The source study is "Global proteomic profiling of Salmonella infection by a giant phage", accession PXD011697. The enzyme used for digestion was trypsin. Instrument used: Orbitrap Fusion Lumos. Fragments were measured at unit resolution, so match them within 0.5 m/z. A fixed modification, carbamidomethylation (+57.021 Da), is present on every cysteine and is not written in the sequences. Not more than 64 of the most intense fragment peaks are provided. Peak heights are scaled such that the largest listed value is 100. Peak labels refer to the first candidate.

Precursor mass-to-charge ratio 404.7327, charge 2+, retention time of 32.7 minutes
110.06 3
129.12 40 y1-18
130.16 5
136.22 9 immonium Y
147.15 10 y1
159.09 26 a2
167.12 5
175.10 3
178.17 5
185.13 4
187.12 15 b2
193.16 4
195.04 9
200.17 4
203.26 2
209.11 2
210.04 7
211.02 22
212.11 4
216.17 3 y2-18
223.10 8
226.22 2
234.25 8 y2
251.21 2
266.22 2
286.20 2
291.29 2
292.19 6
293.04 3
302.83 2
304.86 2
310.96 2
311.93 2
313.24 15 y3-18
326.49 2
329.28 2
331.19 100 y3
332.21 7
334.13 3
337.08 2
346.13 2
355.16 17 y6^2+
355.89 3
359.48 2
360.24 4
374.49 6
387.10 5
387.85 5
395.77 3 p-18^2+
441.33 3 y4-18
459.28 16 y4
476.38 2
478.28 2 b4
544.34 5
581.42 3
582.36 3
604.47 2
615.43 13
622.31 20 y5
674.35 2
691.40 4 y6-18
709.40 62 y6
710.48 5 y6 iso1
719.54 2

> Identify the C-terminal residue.
Lysine (K)

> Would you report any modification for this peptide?
Modifications to report: none.

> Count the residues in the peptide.
Residues: 7.

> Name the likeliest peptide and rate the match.
VSYKPSK - 99%

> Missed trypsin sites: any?
No missed sites.

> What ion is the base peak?
For m/z 331.19, the assignment is y3: the last 3 residues (PSK), charge 1+.